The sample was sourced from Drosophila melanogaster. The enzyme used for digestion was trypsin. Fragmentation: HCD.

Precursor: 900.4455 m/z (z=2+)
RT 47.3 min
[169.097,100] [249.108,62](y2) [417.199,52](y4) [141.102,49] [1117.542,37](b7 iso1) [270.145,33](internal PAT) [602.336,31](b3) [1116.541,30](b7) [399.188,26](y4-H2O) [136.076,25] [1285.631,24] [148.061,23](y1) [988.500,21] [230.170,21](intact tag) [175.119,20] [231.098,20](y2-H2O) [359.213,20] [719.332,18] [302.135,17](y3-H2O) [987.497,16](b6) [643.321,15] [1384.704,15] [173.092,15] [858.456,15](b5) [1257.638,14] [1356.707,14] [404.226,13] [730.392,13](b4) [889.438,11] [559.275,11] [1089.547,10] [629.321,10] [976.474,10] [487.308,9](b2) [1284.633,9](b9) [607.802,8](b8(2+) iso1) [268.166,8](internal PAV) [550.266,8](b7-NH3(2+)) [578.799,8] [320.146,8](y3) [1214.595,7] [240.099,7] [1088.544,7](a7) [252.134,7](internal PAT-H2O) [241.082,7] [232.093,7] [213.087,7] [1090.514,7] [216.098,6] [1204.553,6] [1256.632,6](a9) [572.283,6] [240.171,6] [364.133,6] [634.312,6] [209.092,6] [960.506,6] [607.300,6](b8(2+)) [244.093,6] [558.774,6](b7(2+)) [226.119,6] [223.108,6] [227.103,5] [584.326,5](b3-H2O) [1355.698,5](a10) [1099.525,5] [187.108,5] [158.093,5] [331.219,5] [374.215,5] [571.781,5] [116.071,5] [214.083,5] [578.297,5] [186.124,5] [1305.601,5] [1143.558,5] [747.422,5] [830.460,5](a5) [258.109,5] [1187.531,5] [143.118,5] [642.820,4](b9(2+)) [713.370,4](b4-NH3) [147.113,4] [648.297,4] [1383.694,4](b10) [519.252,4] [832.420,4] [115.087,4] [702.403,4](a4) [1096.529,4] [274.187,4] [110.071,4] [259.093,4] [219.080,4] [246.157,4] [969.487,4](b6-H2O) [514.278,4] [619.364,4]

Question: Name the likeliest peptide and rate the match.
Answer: EK(+229.16)DQQEEPAVPATE [confident, 99%]

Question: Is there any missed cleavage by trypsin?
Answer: Missed cleavages: 1; C-terminal to K2.

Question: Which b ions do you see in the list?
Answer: b2, b3, b4, b5, b6, b7, b8, b9 and b10.